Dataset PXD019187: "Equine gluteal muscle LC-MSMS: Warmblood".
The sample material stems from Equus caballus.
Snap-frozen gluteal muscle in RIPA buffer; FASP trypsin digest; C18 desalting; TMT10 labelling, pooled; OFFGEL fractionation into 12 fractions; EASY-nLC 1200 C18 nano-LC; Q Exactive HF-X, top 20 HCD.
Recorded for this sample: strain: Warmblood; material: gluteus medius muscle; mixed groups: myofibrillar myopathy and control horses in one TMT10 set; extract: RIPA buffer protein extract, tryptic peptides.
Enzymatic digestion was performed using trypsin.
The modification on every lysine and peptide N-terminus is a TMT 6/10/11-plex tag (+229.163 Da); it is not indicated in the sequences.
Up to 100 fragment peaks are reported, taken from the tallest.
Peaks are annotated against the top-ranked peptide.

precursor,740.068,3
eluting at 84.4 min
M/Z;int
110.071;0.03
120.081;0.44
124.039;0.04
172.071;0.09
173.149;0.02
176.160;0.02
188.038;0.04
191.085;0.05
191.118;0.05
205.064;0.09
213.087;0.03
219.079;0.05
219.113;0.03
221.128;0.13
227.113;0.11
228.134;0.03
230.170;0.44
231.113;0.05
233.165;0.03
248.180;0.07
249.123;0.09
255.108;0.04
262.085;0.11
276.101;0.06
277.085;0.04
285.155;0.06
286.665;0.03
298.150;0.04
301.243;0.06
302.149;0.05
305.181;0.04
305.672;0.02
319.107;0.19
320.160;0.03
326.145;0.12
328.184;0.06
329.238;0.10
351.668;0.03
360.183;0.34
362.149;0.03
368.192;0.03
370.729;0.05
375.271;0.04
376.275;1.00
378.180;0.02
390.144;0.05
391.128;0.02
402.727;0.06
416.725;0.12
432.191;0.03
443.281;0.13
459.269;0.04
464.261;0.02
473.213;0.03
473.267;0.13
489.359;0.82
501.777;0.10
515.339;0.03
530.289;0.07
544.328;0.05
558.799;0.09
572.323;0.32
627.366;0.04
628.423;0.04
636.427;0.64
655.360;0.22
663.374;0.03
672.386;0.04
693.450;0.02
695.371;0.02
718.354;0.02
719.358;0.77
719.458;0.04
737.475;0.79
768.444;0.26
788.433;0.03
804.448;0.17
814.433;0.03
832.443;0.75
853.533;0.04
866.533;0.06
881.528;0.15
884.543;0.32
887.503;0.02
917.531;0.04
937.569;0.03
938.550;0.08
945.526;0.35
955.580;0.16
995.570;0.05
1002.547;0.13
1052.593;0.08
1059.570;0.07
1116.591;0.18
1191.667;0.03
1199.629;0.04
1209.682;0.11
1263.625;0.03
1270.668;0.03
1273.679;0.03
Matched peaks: 376.275 (y(1)) | 489.359 (y(2)) | 636.427 (y(3)) | 737.475 (y(4)) | 884.543 (y(5)) | 955.580 (y(6)) | 1273.679 (y(10)) | 329.238 (b(1)) | 443.281 (b(2)) | 572.323 (b(3)) | 719.358 (b(4)) | 832.443 (b(5)) | 945.526 (b(6)) | 1002.547 (b(7)) | 1059.570 (b(8)) | 1116.591 (b(9)) | 1263.625 (b(10)) | 719.458 (y(4)-H2O) | 866.533 (y(5)-H2O) | 937.569 (y(6)-H2O) | 938.550 (y(6)-NH3) | 1199.629 (y(9)-NH3) | 1209.682 (y(10)-CH4SO) | 655.360 (b(4)-CH4SO) | 768.444 (b(5)-CH4SO) | 814.433 (b(5)-H2O) | 881.528 (b(6)-CH4SO) | 995.570 (b(8)-CH4SO) | 1052.593 (b(9)-CH4SO) | 1270.668 (b(11)-CH4SO) | 301.243 (a(1)) | 544.328 (a(3)) | 804.448 (a(5)) | 917.531 (a(6)) | 172.071 (GGG internal) | 191.085 (M(+15.99)A-CO internal) | 191.118 (AF-CO internal) | 205.064 (GM(+15.99) internal) | 219.079 (M(+15.99)A internal) | 219.113 (AF internal) | 221.128 (FT-CO internal) | 228.134 (IGG internal) | 231.113 (FT-H2O internal) | 249.123 (FT internal) | 262.085 (GGM(+15.99) internal) | 276.101 (GM(+15.99)A internal) | 277.085 (EM(+15.99) internal) | 285.155 (IGGG internal) | 302.149 (AFT-H2O internal) | 319.107 (GGGM(+15.99) internal) | 320.160 (AFT internal) | 391.128 (NEM(+15.99) internal) | 120.081 (Imm-F) | 230.170 (tag ion)
Candidate: VNEM(+15.99)IIGGGM(+15.99)AFTFLK
Chance of being right: 99%
Competing matches: none
Modifications: oxidation on M4 and oxidation on M10
Chemical formula: C95[13C]8H166N20[15N]2O27S2
Monoisotopic mass: 2217.1943 Da
Intensity explained: 81%
Bonds covered: 15 of 15